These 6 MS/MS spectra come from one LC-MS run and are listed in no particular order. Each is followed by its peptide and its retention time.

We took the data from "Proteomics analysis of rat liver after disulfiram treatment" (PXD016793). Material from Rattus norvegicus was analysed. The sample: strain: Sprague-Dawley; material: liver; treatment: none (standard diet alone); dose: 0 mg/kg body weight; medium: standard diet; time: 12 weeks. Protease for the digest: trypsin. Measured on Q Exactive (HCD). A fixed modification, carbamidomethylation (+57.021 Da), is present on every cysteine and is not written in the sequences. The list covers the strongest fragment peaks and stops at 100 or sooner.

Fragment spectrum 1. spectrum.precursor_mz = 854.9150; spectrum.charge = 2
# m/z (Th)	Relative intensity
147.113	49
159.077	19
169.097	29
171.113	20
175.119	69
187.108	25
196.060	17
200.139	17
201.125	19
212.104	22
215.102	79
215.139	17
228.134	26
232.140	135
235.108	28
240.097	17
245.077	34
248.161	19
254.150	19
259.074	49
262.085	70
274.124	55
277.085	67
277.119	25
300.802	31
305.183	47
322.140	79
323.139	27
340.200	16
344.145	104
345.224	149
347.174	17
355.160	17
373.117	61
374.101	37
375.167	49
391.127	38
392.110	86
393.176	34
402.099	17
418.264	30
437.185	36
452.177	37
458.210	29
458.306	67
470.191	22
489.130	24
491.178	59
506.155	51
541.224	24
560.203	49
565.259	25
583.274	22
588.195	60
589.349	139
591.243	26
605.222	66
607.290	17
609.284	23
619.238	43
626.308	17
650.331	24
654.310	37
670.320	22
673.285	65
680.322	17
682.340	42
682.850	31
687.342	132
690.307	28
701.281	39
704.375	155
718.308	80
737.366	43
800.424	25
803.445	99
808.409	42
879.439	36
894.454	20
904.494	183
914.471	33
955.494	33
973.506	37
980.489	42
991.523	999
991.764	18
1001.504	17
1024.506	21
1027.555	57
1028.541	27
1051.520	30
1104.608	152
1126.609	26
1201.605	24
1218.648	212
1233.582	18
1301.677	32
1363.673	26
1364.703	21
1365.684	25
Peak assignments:
y1: 175.12
y2: 232.14
y3: 345.22
y4: 458.31
y5: 589.35
y6: 704.38
y7: 803.45
y8: 904.49
y9: 991.52
y10: 1104.61
y11: 1218.65
y12: 1365.68
b2: 215.10
b3: 344.15
b4: 491.18
b5: 605.22
b6: 718.31
y6-NH3: 687.34
y9-H2O: 973.51
b5-CH4SO: 541.22
b5-NH3: 588.20
b6-CH4SO: 654.31
b6-NH3: 701.28
a2: 187.11
a6: 690.31
int. LG: 171.11
int. NI-CO: 200.14
int. IS: 201.13
int. NI: 228.13
int. DE: 245.08
int. EM(ox)-H2O: 259.07
int. M(ox)N: 262.09
int. EM(ox): 277.09
int. EM(ox)N-H2O: 373.12
int. DEM(ox)-H2O: 374.10
int. M(ox)NI: 375.17
int. EM(ox)N: 391.13
int. DEM(ox): 392.11
int. DEM(ox)N: 506.16
Best candidate: VDEM(ox)NISTVDMILGR
Confidence: near certain, 99%
Recorded at 119.0 min

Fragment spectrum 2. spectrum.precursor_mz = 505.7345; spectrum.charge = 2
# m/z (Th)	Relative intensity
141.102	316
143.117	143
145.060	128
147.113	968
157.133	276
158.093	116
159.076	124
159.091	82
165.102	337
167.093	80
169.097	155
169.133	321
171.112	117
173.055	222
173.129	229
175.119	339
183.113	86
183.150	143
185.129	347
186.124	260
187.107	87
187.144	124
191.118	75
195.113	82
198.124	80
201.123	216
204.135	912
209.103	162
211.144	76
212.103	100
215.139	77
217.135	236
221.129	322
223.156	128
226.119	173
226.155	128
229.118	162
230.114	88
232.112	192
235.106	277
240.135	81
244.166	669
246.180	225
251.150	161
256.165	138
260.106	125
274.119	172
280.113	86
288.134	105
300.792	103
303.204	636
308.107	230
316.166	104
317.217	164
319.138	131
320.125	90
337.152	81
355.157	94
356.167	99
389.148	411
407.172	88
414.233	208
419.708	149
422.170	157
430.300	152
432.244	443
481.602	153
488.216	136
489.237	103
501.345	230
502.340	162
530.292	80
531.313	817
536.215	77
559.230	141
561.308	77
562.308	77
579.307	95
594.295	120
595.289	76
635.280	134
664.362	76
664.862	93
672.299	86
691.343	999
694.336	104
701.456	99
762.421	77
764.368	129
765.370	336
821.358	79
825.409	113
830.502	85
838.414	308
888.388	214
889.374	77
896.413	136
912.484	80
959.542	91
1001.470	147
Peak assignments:
y1: 147.11
y2: 204.14
y3: 303.20
y4: 432.24
y5: 531.31
y6: 691.34
y7: 838.41
y7++: 419.71
b2: 173.06
b3: 320.13
y2-H2O: 186.12
y2-NH3: 187.11
y4-H2O: 414.23
a2: 145.06
int. CVE: 389.15
int. FCV: 407.17
int. CVEV: 488.22
int. FCVE: 536.22
Best candidate: GDFCVEVGK
Confidence: near certain, 99%
Another precursor seems to contribute: APQEKEESLALAVK, charge 3, m/z 504.95; its peaks: b2 169.10, y2 246.18, y3 317.22, y4 430.30, y7 701.46, y8 830.50, y9 959.54
Recorded at 65.9 min

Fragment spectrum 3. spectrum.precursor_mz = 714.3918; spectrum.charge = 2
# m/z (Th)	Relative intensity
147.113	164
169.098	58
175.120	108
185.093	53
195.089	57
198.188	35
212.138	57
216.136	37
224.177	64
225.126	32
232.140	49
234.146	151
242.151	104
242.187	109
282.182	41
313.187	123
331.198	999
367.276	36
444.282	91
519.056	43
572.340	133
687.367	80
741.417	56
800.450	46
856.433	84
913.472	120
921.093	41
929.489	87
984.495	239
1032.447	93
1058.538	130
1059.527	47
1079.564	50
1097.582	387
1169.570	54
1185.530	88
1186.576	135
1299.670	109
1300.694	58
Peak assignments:
y1: 147.11
y2: 234.15
y3: 331.20
y4: 444.28
y6: 572.34
y7: 687.37
y8: 800.45
y9: 929.49
y10: 1058.54
y11: 1186.58
y12: 1299.67
b2: 242.19
b6: 741.42
b7: 856.43
b8: 913.47
b9: 984.50
b10: 1097.58
y2-H2O: 216.14
y3-H2O: 313.19
y11-NH3: 1169.57
b2-H2O: 224.18
b10-H2O: 1079.56
int. PS: 185.09
int. LQ: 242.15
int. ALP: 282.18
Best candidate: KLQEEIDGALPSK
Confidence: near certain, 99%
Recorded at 67.0 min

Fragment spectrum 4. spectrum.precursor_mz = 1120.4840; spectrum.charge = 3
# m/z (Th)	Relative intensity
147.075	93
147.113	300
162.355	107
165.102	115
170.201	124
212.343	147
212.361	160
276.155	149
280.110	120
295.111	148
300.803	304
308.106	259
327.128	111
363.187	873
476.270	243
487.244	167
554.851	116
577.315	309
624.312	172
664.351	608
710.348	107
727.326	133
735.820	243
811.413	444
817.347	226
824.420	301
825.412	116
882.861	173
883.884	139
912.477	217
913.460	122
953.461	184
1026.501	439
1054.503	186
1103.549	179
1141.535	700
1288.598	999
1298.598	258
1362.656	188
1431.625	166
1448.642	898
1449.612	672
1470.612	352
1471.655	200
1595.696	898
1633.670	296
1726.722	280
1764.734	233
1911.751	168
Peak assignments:
y1: 147.11
y2: 276.16
y3: 363.19
y4: 476.27
y5: 577.32
y6: 664.35
y7: 811.41
y8: 912.48
y9: 1026.50
y10: 1141.54
y11: 1288.60
y12: 1448.64
y13: 1595.70
y14: 1726.72
b5: 487.24
b6: 624.31
b8: 824.42
b9: 953.46
b10: 1054.50
b12: 1298.60
b14: 1470.61
b14++: 735.82
b15: 1633.67
b15++: 817.35
b16: 1764.73
b16++: 882.86
y12-NH3: 1431.63
int. FC-CO: 280.11
int. YM: 295.11
int. FC: 308.11
Best candidate: KSDGVHTVETEDGDYMFCFDNTFSTISEK
Confidence: near certain, 99%
Recorded at 120.1 min

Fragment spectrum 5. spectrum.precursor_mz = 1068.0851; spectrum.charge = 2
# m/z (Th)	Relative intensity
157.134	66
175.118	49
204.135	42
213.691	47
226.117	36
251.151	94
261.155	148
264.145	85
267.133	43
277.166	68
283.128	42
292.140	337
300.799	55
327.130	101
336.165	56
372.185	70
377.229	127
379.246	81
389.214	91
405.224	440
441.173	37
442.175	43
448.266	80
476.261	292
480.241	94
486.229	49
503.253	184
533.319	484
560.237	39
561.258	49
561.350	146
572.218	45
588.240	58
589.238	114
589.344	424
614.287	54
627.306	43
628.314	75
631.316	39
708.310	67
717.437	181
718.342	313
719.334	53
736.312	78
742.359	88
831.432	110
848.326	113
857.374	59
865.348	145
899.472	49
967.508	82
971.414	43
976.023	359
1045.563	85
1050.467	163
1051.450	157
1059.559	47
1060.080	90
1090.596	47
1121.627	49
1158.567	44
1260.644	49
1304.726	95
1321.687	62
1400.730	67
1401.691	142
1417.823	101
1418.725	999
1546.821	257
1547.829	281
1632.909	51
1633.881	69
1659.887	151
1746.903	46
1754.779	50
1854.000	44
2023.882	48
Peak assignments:
y2: 204.14
y3: 261.16
y4: 389.21
y5: 503.25
y6: 631.32
y7: 718.34
y8: 831.43
y10: 1045.56
y12: 1321.69
y13: 1418.73
y14: 1546.82
y15: 1659.89
y17: 1854.00
y18++: 976.02
b5: 476.26
b6: 589.34
b7: 717.44
b10: 1090.60
b12: 1304.73
b13: 1417.82
b15: 1632.91
y4-NH3: 372.19
y5-NH3: 486.23
y6-NH3: 614.29
y13-H2O: 1400.73
y13-NH3: 1401.69
y18-NH3++: 967.51
a2: 157.13
a5: 448.27
a6: 561.35
precursor-NH3++: 1059.56
int. HL: 251.15
int. PGH: 292.14
int. HLK: 379.25
int. LPGH: 405.22
int. PGHLK: 533.32
y14 iso1: 1547.83
Best candidate: ALPGHLKPFETLLSQNQGGK
Confidence: near certain, 99%
Recorded at 101.1 min

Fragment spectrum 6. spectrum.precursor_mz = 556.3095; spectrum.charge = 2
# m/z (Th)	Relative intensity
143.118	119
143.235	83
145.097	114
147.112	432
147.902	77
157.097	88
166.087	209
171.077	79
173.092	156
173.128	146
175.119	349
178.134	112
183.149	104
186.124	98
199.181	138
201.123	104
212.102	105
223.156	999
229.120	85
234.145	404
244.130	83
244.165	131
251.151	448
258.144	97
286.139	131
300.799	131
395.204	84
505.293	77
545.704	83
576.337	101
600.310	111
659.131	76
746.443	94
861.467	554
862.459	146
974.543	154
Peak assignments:
y1: 147.11
y2: 234.15
y5: 505.29
y6: 576.34
y8: 746.44
y9: 861.47
y10: 974.54
b2: 251.15
a2: 223.16
int. LS-CO: 173.13
int. LS: 201.12
int. ID: 229.12
int. IDG: 286.14
Best candidate: HIDGLAGTLSK
Confidence: near certain, 99%
Recorded at 59.8 min